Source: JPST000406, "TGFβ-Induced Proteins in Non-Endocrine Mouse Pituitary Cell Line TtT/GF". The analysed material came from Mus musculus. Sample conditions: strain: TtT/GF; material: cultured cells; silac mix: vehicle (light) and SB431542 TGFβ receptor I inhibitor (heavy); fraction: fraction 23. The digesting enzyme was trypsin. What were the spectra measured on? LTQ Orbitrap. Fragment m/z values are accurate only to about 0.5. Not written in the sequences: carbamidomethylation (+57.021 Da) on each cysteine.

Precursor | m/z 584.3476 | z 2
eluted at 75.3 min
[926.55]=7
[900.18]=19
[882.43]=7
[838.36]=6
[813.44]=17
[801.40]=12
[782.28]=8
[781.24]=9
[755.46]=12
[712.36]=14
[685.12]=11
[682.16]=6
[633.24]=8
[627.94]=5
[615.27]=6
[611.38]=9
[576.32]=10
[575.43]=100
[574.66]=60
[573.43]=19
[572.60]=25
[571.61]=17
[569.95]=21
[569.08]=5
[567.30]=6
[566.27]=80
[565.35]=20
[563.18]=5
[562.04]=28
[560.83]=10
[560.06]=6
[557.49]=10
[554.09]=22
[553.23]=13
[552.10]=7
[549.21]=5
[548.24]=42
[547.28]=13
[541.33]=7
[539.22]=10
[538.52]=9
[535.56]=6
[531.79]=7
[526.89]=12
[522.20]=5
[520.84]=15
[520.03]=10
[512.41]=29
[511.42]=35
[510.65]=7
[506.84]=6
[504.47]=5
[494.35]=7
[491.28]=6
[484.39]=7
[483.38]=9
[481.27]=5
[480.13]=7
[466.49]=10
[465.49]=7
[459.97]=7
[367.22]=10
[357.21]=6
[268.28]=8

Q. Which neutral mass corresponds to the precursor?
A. Neutral mass: 1166.681 Da; formula: (m/z − 1.00728) × 2.

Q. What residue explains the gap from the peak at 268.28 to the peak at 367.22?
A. Here the gap is 98.94, a match for valine (V) with its residue mass of 99.07.

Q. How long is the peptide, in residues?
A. 11 residues.

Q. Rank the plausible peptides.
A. GAILTTMLVSR(+6.02)
ID confidence: very strong
Runners-up: none in contention

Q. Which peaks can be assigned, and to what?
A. [(268.28, "y2"), (367.22, "y3"), (480.13, "y4"), (511.42, "y9-H2O²⁺"), (539.22, "b6-H2O"), (575.43, "prec-H2O²⁺"), (611.38, "y5"), (712.36, "y6"), (801.40, "b8"), (813.44, "y7"), (882.43, "b9-H2O"), (926.55, "y8")]

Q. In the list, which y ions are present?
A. y2, y3, y4, y5, y6, y7 and y8.

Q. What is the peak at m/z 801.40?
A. m/z 801.40 is labelled b8, which refers to the first 8 residues (GAILTTML), charge 1+.

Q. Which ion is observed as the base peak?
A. m/z 575.43 is assigned as prec-H2O²⁺, that is, the whole peptide after loss of water.